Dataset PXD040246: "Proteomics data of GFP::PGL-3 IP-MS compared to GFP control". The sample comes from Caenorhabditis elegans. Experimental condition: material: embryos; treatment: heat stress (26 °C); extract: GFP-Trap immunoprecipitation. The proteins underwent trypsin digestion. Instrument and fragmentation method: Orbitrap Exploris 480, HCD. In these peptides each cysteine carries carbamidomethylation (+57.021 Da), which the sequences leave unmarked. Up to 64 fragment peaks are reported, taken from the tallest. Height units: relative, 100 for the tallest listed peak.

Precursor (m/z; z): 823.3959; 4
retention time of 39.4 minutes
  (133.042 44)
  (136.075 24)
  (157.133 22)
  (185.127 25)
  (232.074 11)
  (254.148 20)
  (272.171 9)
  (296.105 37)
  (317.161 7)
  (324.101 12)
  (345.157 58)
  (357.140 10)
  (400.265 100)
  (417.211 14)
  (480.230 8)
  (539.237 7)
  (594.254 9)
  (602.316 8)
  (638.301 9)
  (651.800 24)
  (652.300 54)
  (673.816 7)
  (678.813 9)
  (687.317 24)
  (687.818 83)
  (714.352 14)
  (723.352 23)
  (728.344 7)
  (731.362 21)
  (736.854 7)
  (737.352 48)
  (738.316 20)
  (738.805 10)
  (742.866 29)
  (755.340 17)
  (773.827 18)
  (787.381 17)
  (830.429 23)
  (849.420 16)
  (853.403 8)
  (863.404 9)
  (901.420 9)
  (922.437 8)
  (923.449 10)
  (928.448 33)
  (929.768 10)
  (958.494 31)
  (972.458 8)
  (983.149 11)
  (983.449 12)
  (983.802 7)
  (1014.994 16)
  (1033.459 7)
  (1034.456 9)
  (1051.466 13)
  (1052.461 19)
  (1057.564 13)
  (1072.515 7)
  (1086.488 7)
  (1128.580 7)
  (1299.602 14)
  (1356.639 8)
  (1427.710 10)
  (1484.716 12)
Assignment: IACYPVGSYHNPSFGGVGPSDAVQVESDPRK (prob. 90%)
Modifications: only the fixed ones | Chemical formula: C144H216N40O47S | Theoretical neutral mass: 3289.5462 Da | Explained intensity: 50% | Backbone bonds with an ion: 14 of 30 | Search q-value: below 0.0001 | Source protein: FH2 domain-containing protein (CELE_Y55F3AM.13, Q9N362) | Protein's organism: Caenorhabditis elegans | Precursor neutral mass: 3289.554 Da | Order taken from the database: I1-A2, P5-N11, P12-F14, G15-V17, P19-D21, S27-D28, P29-K31
Peak labels: imm C(cam) = 133.042 | imm Y = 136.075 | a2 = 157.133 | b2 = 185.127 | PVG internal = 254.148 | a3 = 317.161 | b3 = 345.157 | GPSD internal = 357.140 | y3 = 400.265 | YPVG internal = 417.211 | y5 = 602.316 | y13^2 = 714.352 | y6 = 731.362 | y28^4 = 737.352 | y14^2 = 742.866 | y7 = 830.429 | y17^2 = 849.420 | y27^3 = 928.448 | y8 = 958.494 | y20^2 = 1014.994 | y9 = 1057.564 | y10 = 1128.580 | y13 = 1427.710 | y14 = 1484.716